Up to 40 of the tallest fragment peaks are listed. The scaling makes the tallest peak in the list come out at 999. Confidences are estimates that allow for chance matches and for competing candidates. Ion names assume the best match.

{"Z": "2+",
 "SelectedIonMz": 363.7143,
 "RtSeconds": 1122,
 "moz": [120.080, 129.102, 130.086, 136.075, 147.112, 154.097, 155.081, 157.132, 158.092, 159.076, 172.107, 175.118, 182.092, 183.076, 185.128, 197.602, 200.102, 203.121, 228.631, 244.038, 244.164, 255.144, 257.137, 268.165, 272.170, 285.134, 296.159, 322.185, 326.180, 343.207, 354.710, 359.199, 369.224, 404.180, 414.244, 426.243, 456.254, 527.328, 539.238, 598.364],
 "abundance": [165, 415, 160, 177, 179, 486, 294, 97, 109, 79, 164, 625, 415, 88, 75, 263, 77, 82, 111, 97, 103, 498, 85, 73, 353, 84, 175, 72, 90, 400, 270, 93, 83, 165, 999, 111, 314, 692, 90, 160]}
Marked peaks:
  414.244 y(4)+
  527.328 y(5)+
  175.118 y(1)+
  255.144 y(2)-NH3+
  182.092 b(2)-H2O+
  343.207 y(3)+
  272.170 y(2)+
  354.710 precursor-H2O++
  296.159 b(3)-NH3+
  172.107 a(2)+
  598.364 y(6)+
  158.092 y(1)-NH3+
  157.132 internal AL-CO
  326.180 y(3)-NH3+
  183.076 b(2)-NH3+
  200.102 b(2)+
  185.128 internal AL
Ranked matches: {"QALAAPR": "very high, 99%"}
Elemental formula: C31H55N11O9 | Calculated monoisotopic mass: 725.4184 Da | Error: -6.0 ppm | Bonds covered: 6 of 6 | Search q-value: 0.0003 | From protein: Vacuolar protein sorting-associated protein 51 homolog (Vps51, Q3UVL4) | Residues: 427-433 | Observed mass: 725.414 Da

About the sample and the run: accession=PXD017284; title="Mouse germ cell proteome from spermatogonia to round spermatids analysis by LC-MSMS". The biological source of the sample is Mus musculus. Proteomic profiling of mouse male germ cells isolated at nine sub-stages of spermatogenesis, from spermatogonia through meiosis to round spermatids. Each sample's peptides were split into five high-pH fractions and each fraction was analysed three times. Recorded for this sample: material: male germ cells; fraction: fraction 2. Enzyme: trypsin. Which instrument and fragmentation? Q Exactive HF and HCD.